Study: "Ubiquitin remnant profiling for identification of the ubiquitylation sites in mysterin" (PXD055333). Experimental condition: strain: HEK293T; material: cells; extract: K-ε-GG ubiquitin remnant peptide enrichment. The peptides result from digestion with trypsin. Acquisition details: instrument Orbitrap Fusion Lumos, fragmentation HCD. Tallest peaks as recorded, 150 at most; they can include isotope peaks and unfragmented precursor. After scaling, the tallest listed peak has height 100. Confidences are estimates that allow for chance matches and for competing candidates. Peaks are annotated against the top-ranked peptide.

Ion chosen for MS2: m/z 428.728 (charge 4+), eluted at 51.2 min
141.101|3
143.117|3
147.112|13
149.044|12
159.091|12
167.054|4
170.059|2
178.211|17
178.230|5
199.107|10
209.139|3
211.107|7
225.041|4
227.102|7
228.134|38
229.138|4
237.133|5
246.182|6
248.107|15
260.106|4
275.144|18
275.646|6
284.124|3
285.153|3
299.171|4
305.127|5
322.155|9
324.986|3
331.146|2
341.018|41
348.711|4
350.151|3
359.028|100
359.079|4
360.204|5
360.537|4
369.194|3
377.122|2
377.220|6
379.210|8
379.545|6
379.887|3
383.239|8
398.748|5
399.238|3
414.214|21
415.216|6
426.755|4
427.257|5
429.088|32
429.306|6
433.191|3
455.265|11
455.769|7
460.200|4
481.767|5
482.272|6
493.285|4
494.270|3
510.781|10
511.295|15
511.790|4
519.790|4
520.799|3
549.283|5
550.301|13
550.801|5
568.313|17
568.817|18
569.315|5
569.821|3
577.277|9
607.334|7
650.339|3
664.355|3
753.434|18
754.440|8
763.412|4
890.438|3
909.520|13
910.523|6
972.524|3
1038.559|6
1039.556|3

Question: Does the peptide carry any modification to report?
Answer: Yes, it carries a diglycine remnant of ubiquitin on K9.

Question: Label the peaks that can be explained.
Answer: 147.112 is y1 +K, 246.182 is y2 +V, 383.239 is y3 +H, 511.295 is y4 +Q, 753.434 is y5 +K(gg), 377.220 is y5++, 426.755 is y6++ +V, 909.520 is y7 +G, 455.265 is y7++, 1038.559 is y8 +E, 519.790 is y8++, 568.313 is y9++ +P, 379.210 is y9+++, 228.134 is b2 +VQ, 414.214 is b3 +W, 577.277 is b4 +Y, 493.285 is y4-H2O, 494.270 is y4-NH3, 510.781 is y8-H2O++, 211.107 is b2-NH3, 549.283 is a4, 284.124 is PEG internal, 159.091 is imm. W, 229.138 is b2 isotope, 379.545 is y9+++ isotope, 415.216 is b3 isotope, 455.769 is y7++ isotope, 568.817 is y9++ isotope, 569.315 is y9++ 2nd isotope, 569.821 is y9++ 3rd isotope, 754.440 is y5 isotope, 910.523 is y7 isotope, 1039.556 is y8 isotope

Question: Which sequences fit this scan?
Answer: VQWYPEGVK(gg)QHVK, 99%

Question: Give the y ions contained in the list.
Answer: y1, y2, y3, y4, y5, y6, y7, y8 and y9.

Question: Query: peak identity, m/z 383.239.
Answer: That peak, m/z 383.239, is y3: the last 3 residues (HVK), charge 1+.

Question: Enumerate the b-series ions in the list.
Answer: b2, b3 and b4.

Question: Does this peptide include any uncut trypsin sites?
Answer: No missed cleavages.